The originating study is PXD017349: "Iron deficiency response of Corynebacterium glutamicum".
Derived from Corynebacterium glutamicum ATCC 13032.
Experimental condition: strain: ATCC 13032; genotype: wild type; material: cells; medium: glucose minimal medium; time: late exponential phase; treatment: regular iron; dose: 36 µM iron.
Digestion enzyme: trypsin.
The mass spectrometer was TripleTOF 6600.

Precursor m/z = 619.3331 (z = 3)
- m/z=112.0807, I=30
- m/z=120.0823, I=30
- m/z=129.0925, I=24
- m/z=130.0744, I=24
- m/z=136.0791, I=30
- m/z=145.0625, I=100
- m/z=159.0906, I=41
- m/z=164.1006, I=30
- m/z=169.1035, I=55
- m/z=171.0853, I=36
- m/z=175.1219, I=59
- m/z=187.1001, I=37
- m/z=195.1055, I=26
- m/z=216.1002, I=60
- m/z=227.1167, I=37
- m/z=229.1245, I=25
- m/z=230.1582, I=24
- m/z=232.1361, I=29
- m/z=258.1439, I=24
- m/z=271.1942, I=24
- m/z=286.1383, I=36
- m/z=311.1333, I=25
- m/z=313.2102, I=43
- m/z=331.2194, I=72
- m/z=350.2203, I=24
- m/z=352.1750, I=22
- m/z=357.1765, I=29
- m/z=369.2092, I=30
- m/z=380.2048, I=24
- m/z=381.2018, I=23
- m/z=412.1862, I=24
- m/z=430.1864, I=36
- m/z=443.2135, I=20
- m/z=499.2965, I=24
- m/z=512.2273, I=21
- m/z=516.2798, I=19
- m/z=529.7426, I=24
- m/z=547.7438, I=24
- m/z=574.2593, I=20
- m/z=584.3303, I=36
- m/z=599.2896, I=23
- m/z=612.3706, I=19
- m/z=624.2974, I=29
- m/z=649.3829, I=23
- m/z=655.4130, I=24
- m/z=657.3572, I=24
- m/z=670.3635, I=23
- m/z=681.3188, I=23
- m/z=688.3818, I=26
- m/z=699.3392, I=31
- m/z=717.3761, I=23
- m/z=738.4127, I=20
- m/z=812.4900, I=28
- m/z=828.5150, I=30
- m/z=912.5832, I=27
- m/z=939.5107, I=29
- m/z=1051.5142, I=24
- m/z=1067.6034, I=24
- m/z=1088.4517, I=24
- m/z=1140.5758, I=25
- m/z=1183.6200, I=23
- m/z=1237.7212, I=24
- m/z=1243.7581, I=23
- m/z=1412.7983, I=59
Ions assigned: 175.12: y1 +R, 331.22: y2 +R, 828.52: y7, 1412.80: y12, 145.06: b2 +SG, 216.10: b3 +A, 313.21: y2-H2O, 1067.60: y9-H2O, 1183.62: y10-NH3
Match: SGAIDVLDQEGVLLDRR, 0.90
PTMs: none; From protein: Predicted signal-transduction protein containing cAMP-binding and CBS domains (Cgl1288, Q8NQY4); Species: Corynebacterium glutamicum